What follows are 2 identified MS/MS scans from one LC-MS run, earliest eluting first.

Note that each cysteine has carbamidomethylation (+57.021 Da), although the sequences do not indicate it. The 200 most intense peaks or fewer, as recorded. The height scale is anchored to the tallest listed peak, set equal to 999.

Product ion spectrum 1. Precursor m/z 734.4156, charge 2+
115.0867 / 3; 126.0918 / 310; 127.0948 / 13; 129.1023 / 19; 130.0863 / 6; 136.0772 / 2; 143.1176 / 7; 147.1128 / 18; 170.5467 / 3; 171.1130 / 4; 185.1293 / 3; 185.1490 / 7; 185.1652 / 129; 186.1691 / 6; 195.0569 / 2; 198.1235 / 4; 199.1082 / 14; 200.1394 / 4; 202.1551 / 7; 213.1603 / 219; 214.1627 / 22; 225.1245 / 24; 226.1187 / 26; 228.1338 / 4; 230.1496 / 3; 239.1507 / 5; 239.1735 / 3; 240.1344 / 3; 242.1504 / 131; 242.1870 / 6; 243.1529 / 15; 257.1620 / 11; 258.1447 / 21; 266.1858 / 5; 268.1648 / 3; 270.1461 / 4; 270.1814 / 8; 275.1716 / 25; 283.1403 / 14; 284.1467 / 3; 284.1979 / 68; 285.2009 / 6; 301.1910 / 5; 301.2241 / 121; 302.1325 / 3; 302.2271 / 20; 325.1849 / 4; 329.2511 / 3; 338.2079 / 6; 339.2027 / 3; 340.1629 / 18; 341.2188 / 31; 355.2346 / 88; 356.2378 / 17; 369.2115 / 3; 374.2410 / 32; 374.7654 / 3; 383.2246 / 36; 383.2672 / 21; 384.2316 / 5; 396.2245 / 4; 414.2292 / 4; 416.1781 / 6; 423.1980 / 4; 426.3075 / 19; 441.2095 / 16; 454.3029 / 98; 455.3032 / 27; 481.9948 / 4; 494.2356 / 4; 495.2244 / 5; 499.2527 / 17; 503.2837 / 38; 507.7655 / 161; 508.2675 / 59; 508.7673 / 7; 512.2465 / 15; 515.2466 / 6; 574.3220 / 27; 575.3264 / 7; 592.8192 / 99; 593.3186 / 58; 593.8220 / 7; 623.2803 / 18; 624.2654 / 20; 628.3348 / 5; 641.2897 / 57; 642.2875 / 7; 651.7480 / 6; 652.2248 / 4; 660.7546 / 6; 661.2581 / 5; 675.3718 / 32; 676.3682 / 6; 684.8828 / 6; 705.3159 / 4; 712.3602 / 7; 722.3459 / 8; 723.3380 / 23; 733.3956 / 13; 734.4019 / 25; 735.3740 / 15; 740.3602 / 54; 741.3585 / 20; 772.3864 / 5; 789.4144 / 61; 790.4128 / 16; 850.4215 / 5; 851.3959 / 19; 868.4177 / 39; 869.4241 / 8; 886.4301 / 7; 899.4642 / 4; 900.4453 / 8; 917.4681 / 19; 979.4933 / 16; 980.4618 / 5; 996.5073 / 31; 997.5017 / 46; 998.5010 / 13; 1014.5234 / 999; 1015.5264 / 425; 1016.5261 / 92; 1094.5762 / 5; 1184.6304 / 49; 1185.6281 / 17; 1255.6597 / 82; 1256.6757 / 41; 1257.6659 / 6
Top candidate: VLAK(ac)PQNTAEVQK - 0.99
Fragment annotation: 126.09 is immonium K(ac)-NH3, 127.09 is immonium K(ac)-NH3 isotope, 129.10 is y1-H2O+, 130.09 is y1-NH3+, 143.12 is immonium K(ac), 147.11 is y1+, 185.13 is internal LA, 185.17 is a2+, 186.17 is a2+ isotope, 198.12 is internal PQ-CO, 200.14 is internal VQ-CO, 213.16 is b2+, 214.16 is b2+ isotope, 226.12 is internal PQ, 228.13 is internal VQ, 242.15 is internal AK(ac), 243.15 is internal AK(ac) isotope, 257.16 is y2-H2O+, 258.14 is y2-NH3+, 266.19 is b3-H2O+, 268.16 is internal K(ac)P, 275.17 is y2+, 284.20 is b3+, 285.20 is b3+ isotope, 339.20 is internal AK(ac)P, 340.16 is internal PQN, 355.23 is internal LAK(ac), 356.24 is internal LAK(ac) isotope, 374.24 is y3+, 396.22 is internal K(ac)PQ, 416.18 is internal NTAE, 426.31 is a4+, 441.21 is internal PQNT, 454.30 is b4+, 455.30 is b4+ isotope, 499.25 is y9-NH3++, 503.28 is y4+, 507.77 is y9++, 508.27 is y9++ isotope, 508.77 is y9++ 2nd isotope, 512.25 is internal PQNTA, 574.32 is y5+, 575.33 is y5+ isotope, 592.82 is y10++, 593.32 is y10++ isotope, 593.82 is y10++ 2nd isotope, 628.33 is y11++, 641.29 is internal PQNTAE, 642.29 is internal PQNTAE isotope, 675.37 is y6+, 684.88 is y12++, 772.39 is y7-NH3+, 789.41 is y7+, 790.41 is y7+ isotope, 899.46 is y8-H2O+, 900.45 is y8-NH3+, 917.47 is y8+, 996.51 is y9-H2O+, 997.50 is y9-NH3+, 998.50 is y9-NH3+ isotope, 1014.52 is y9+, 1015.53 is y9+ isotope, 1016.53 is y9+ 2nd isotope, 1184.63 is y10+, 1185.63 is y10+ isotope, 1255.66 is y11+

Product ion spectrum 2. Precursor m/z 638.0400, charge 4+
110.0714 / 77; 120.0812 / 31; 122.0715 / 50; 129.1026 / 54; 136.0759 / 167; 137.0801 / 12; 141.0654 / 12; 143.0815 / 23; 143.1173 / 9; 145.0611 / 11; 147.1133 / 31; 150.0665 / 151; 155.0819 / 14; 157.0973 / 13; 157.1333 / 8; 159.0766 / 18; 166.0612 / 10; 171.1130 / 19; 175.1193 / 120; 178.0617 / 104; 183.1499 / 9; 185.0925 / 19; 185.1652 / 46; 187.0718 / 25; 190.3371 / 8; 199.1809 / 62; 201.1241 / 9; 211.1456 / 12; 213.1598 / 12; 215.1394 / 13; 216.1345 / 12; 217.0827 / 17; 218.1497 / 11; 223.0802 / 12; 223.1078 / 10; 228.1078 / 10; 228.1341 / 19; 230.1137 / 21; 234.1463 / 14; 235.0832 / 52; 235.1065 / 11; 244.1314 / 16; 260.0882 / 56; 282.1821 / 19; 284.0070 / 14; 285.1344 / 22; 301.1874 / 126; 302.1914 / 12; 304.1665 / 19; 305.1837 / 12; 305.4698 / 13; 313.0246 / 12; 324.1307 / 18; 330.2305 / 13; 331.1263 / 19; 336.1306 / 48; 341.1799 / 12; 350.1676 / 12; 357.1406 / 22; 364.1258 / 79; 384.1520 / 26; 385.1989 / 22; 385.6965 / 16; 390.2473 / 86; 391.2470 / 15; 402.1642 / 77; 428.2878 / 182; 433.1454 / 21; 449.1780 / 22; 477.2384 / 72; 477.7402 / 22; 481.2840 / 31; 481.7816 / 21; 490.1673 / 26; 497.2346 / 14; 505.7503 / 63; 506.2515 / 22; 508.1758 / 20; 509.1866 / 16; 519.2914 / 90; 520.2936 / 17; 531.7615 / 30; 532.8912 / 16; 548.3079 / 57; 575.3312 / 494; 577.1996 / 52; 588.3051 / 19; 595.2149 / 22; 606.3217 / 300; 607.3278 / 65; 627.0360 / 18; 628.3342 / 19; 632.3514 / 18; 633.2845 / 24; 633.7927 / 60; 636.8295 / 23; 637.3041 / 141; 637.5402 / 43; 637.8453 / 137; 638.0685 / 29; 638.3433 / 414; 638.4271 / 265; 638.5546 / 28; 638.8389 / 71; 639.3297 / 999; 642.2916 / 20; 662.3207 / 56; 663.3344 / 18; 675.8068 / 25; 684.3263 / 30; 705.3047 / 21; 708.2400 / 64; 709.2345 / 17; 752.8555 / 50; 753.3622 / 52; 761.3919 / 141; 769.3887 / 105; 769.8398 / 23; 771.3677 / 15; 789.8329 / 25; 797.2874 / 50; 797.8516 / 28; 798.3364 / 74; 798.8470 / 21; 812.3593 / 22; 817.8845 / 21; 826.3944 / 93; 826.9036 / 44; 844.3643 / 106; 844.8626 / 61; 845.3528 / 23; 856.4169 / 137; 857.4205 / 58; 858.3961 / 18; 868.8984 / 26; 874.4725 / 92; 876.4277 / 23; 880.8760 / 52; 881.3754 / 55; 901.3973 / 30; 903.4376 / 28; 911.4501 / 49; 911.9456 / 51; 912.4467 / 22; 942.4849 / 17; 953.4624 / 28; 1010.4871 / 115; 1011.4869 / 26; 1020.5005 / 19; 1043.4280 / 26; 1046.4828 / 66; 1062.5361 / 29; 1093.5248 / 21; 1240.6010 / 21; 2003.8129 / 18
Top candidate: (ac)-HGESGSMAVFHQTQGPSYSESKR - 0.90
Fragment annotation: 110.07 is immonium H, 120.08 is immonium F, 136.08 is immonium Y, 137.08 is immonium Y isotope, 175.12 is y1+, 331.13 is internal GESG, 385.20 is y6++, 385.70 is y6++ isotope, 390.25 is y3+, 391.25 is y3+ isotope, 477.24 is y8++, 477.74 is y8++ isotope, 497.23 is y9-NH3++, 505.75 is y9++, 506.25 is y9++ isotope, 519.29 is y4+, 520.29 is y4+ isotope, 532.89 is b15+++, 588.31 is y5-H2O+, 606.32 is y5+, 607.33 is y5+ isotope, 633.79 is prec-NH3++++, 675.81 is y12-NH3++, 684.33 is y12++, 752.86 is y13++, 753.36 is y13++ isotope, 769.39 is y6+, 789.83 is b15-H2O++, 817.88 is y14-NH3++, 826.39 is y14++, 826.90 is y14++ isotope, 856.42 is y7+, 857.42 is y7+ isotope, 911.45 is y16++, 911.95 is y16++ isotope, 912.45 is y16++ 2nd isotope, 953.46 is y8+, 1010.49 is y9+, 1011.49 is y9+ isotope, 1020.50 is y18++

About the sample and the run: The sample was taken from Homo sapiens. Cleavage enzyme: trypsin. Fragmented using HCD.